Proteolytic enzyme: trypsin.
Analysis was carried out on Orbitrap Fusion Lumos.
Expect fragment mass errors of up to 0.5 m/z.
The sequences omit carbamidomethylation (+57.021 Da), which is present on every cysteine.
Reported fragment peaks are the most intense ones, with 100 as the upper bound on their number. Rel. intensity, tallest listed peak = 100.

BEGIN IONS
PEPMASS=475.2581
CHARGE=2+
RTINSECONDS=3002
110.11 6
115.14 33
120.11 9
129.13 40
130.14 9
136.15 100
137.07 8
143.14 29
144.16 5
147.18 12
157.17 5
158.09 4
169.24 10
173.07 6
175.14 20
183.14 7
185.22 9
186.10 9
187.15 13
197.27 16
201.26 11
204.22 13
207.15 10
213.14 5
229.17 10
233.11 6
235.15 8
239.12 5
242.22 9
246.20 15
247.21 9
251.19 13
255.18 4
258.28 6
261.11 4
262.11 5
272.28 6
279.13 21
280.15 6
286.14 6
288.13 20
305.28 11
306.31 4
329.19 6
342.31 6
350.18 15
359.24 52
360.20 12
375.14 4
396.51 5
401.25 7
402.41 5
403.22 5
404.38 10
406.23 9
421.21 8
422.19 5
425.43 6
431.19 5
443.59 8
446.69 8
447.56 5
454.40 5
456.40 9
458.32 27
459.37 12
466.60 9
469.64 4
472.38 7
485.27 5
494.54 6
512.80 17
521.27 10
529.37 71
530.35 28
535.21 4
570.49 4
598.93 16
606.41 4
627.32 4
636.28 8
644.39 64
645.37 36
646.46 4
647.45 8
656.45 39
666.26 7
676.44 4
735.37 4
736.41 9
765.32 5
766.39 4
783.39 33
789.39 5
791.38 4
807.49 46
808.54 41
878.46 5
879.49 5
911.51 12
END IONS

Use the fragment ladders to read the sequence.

The precursor at m/z 475.2581, charge 2+, has a neutral mass of 948.502 Da.

y series, C-terminal residue first, counted from water plus a proton (19.018):
y1 175.14: +156.12 = R
y2 246.20: +71.06 = A
y3 359.24: +113.04 = L/I
y4 458.32: +99.08 = V
y5 529.37: +71.05 = A
y6 644.39: +115.02 = D
y7 807.49: +163.10 = Y
y8 878.46: +70.97 = A
MH+ exceeds the last y ion by 71.05, corresponding to A

Reading the b ions from the N-terminus, with a proton (1.007) as the start:
b2 143.14: +142.13 = a mass that would fit A + A
b4 421.21: +278.07 = a gap that fits D + Y, or F + M, or M + M(+15.99) (order open)

AAYDAVLAR matches; calculated mass 948.503 Da. The masses do not tell L from I, so that choice is not read from the ladders.

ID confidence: 0.99
Peak labels: {"115.14": "a2+", "136.15": "Imm-Y", "143.14": "b2+", "157.17": "y1-H2O+", "175.14": "y1+", "229.17": "y2-NH3+", "246.20": "y2+", "288.13": "b3-H2O+", "342.31": "y3-NH3+", "359.24": "y3+", "360.20": "y3+ 13C", "403.22": "b4-H2O+", "404.38": "y7++", "421.21": "b4+", "458.32": "y4+", "529.37": "y5+", "530.35": "y5+ 13C", "627.32": "y6-NH3+", "644.39": "y6+", "789.39": "y7-H2O+", "807.49": "y7+", "878.46": "y8+"}